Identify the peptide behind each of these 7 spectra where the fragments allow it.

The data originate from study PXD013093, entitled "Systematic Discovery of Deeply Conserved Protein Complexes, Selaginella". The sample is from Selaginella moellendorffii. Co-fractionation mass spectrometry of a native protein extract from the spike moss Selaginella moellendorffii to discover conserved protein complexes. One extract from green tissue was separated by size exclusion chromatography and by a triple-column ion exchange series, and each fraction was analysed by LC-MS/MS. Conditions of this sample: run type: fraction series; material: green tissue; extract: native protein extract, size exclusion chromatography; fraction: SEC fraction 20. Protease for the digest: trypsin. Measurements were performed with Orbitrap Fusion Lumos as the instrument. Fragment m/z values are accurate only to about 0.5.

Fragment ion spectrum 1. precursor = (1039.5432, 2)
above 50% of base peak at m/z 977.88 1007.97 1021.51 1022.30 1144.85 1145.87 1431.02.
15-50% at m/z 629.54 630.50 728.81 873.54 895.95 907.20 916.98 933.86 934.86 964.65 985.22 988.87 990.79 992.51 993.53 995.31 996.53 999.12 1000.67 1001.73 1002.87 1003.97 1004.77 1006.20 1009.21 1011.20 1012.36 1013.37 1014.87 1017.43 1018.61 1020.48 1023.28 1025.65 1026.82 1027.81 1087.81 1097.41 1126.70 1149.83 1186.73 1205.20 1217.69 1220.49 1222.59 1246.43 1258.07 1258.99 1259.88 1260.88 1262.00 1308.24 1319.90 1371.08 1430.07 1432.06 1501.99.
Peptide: FSMNGAVLIGTLDGANVEIR with an M+1 precursor
How sure: likely, 70%
Peaks accounted for:
y_12^2: 629.54
y_5: 630.50
y_8: 873.54
b_9: 933.86
b_10: 990.79
y_10: 1087.81
y_11-H2O: 1126.70
y_11: 1144.85
y_11 M+1: 1145.87
b_12-H2O: 1186.73
y_12: 1258.07
y_12 M+1: 1258.99
b_13: 1319.90
y_13: 1371.08

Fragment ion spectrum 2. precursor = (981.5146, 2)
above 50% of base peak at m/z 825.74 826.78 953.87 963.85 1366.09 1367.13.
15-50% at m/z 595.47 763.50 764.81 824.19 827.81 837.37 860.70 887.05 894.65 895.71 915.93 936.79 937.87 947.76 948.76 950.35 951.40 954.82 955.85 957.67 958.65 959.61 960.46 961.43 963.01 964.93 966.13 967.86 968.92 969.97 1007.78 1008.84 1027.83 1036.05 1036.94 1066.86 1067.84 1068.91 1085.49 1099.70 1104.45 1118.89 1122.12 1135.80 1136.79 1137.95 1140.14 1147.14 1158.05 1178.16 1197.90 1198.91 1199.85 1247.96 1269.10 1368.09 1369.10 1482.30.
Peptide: TSSGFDPAMLQPVVEILR with an M+2 precursor
How sure: possible, 40%
Competing matches: TSSGFDPAMLQ[Deamidated]PVVEILR with an M+1 precursor, unlikely, 15%
Peaks accounted for for the leading candidate:
b_6: 595.47
b_8: 763.50
y_7: 825.74
b_9: 894.65
y_8-NH3: 936.79
y_8: 953.87
y_8 M+1: 954.82
b_10: 1007.78
y_9: 1066.86
b_11: 1135.80
y_10: 1197.90
y_11: 1269.10
y_12: 1366.09

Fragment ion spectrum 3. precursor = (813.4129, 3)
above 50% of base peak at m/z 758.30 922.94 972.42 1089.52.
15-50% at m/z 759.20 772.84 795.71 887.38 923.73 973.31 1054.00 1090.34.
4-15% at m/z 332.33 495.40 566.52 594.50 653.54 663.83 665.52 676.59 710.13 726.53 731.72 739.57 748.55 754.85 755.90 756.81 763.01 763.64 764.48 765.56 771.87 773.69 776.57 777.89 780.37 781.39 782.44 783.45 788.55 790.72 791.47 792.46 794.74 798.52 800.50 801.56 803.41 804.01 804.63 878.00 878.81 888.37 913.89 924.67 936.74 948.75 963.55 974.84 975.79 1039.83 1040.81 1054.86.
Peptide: FIAYVAEEPPVDRPVFGQ[Deamidated]AM[Oxidation]GK
How sure: likely, 75%
Peaks accounted for:
b_3: 332.33
b_4: 495.40
b_5: 594.50
b_6: 665.52
y_13^2: 710.13
y_14^2: 758.30
b_7-H2O: 776.57
b_7: 794.74
y_16^2: 887.38
y_17^2: 922.94
y_18^2: 972.42
y_19^2: 1054.00
y_20^2: 1089.52

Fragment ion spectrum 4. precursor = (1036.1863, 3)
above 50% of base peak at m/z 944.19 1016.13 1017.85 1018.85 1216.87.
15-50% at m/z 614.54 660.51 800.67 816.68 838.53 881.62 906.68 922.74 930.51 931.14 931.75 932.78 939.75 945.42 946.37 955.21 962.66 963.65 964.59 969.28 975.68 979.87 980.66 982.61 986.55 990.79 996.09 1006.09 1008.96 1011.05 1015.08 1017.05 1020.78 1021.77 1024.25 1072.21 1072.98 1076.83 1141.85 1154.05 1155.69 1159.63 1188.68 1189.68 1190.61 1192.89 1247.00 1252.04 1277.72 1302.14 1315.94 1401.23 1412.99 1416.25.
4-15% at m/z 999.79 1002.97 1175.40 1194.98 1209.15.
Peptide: GIDVNMNAM[Oxidation]PDVAMTLAVVALYADGPTAIR with an M+1 precursor
How sure: unlikely, 15%
Competing matches: GIDVNM[Oxidation]NAMPDVAMTLAVVALYADGPTAIR with an M+1 precursor, unlikely, 15%
Peaks accounted for for the leading candidate:
y_6: 614.54
y_17^2: 881.62
b_18^2: 930.51
b_9: 962.66
y_20-H2O^2 or b_20^2: 1015.08
y_20^2: 1024.25
b_21^2: 1072.21

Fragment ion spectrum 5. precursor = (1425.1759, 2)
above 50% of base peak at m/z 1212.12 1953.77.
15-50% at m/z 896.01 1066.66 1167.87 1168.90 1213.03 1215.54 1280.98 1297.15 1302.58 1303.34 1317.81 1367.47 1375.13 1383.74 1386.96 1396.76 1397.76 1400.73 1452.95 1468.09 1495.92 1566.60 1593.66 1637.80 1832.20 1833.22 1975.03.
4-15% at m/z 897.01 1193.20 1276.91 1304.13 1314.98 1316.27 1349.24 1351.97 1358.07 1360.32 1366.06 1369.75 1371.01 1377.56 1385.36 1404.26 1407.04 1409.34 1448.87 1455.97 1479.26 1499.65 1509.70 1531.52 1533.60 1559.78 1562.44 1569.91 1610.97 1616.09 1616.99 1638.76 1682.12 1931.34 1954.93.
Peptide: LMWNPEFVTDYTAITGEGAEYIAEK with an M+1 precursor
How sure: probable, 90%
Bond coverage: 9 of 24 | Source protein: Cyclase (SELMODRAFT_84519, D8R2X0)
Peaks accounted for:
y_10: 1066.66
y_11: 1167.87
y_11 M+1: 1168.90
y_12: 1280.98
y_23^2: 1302.58
y_13: 1351.97
b_11: 1396.76
b_11 M+1: 1397.76
y_14: 1452.95
y_15: 1616.09
y_15 M+1: 1616.99
b_14: 1682.12
y_17: 1832.20
y_17 M+1: 1833.22
y_18: 1931.34

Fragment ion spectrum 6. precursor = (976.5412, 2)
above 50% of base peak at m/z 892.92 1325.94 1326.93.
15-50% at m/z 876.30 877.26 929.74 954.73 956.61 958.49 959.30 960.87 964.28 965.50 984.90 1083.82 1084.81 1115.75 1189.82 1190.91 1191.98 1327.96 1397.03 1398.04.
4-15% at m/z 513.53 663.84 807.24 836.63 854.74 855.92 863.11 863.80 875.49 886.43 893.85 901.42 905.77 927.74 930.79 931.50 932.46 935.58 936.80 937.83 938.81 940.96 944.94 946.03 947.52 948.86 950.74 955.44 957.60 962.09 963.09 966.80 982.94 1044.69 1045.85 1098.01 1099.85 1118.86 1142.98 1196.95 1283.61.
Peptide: LLISGAAPLADHVEEFLR with an M+1 precursor
How sure: unlikely, 35%
Peaks accounted for:
y_11^2: 663.84
b_9: 836.63
y_7: 929.74
y_8: 1044.69
y_9: 1115.75
y_11: 1325.94
y_11 M+1: 1326.93
y_12: 1397.03
y_12 M+1: 1398.04

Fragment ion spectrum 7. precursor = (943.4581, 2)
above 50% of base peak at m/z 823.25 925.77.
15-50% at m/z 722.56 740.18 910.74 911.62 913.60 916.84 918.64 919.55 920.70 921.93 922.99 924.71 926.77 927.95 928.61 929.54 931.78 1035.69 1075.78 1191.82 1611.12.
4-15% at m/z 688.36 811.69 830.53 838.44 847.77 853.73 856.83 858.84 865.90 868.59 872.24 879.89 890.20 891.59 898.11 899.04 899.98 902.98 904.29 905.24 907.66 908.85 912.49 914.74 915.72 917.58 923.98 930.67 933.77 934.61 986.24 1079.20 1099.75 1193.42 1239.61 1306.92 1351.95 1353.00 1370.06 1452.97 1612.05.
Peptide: AGLPLQN[Deamidated]GVSHYEAGDTR
How sure: probable, 90%
Competing matches: AGLPLQ[Deamidated]NGVSHYEAGDTR, unlikely, 5%
Bond coverage: 7 of 17 | Source protein: Photosystem I reaction center subunit V, chloroplastic (SELMODRAFT_17831, D8R141)
Peaks accounted for for the leading candidate:
y_7: 811.69
y_15^2: 823.25
y_16^2: 879.89
b_10-H2O: 920.70
parent-H2O^2: 934.61
y_9: 1035.69
b_11: 1075.78
y_11: 1191.82
y_12: 1306.92
b_16: 1611.12
b_16 M+1: 1612.05